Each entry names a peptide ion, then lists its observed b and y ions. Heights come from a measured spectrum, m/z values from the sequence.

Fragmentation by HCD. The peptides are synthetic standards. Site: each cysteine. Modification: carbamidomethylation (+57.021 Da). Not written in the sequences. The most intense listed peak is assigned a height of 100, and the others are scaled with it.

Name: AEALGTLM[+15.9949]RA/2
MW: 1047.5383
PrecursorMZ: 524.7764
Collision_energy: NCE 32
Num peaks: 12
201.087 88 b2
246.156 2 y2
272.124 70 b3
385.208 2 b4
389.218 4 y7^2
393.191 6 y3
424.737 2 y8^2
506.276 10 y4
607.323 14 y5
664.345 100 y6
777.429 27 y7
848.466 36 y8

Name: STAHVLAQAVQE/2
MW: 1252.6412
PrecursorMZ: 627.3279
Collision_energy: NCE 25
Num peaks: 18
148.060 10 y1
276.119 100 y2
375.187 12 y3
397.183 5 b4
404.719 19 b8^2
440.238 80 b9^2
446.225 7 y4
489.772 23 b10^2
496.251 18 b5
553.801 6 b11^2
574.283 3 y5
609.336 19 b6
645.320 2 y6
680.373 21 b7
808.431 32 b8
879.468 93 b9
978.537 79 b10
1106.595 4 b11

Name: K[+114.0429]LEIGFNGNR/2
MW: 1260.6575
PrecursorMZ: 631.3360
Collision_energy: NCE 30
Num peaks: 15
175.119 5 y1
289.162 1 y2
328.192 1 b5^2
346.183 6 y3
356.229 17 b2
460.226 9 y4
485.272 25 b3
598.356 12 b4
607.295 8 y5
655.377 2 b5
664.316 62 y6
777.400 48 y7
802.446 4 b6
906.443 100 y8
1019.527 25 y9